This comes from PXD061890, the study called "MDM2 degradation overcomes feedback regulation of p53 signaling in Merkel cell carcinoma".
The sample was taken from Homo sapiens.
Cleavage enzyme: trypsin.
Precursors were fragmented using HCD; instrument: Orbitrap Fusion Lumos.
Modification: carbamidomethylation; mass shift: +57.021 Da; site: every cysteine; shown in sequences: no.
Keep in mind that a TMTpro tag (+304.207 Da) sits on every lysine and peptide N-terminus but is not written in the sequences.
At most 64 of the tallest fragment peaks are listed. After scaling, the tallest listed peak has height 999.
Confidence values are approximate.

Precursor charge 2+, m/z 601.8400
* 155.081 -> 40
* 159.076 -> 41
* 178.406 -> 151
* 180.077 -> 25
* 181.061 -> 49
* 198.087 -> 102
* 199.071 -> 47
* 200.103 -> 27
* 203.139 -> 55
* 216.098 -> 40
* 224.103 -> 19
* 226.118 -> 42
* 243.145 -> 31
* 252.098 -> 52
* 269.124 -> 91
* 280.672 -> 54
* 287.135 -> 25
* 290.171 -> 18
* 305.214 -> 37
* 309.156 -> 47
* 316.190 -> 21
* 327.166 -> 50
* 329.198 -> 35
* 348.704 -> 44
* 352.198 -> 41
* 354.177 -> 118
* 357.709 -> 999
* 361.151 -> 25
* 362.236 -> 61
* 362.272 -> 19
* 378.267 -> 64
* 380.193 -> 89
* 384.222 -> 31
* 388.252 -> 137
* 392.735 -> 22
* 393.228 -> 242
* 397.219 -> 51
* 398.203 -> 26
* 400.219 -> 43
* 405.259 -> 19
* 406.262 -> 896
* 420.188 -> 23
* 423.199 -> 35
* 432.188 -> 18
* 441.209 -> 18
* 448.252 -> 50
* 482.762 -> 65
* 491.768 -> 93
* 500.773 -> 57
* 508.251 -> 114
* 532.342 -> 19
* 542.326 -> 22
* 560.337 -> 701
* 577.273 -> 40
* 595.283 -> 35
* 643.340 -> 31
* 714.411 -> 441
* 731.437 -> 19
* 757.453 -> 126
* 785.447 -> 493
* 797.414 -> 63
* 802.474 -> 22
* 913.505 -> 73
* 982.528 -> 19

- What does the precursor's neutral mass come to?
  Using (m/z − 1.00728) × 2, the mass is 1201.665 Da.

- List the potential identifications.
  TPGPGAQSAL (confident, 99%)

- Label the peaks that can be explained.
  155.081  internal PG
159.076  internal SA
198.087  internal QS-H2O
200.103  internal AQ
203.139  y2
216.098  internal QS
226.118  internal PGA
269.124  internal AQS-H2O
287.135  internal AQS
290.171  y3
305.214  tag ion
309.156  internal PGPG
354.177  internal PGAQ
378.267  a1
380.193  internal PGPGA
400.219  y4-H2O
406.262  b1
441.209  internal PGAQS
508.251  internal PGPGAQ
532.342  a3
542.326  b3-H2O
560.337  b3
643.340  y7
714.411  b5
757.453  a6
785.447  b6
797.414  y9
913.505  b7
982.528  b8-H2O

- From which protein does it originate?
  Small ribosomal subunit protein uS11 (RPS14, P62263), residues 107 to 116.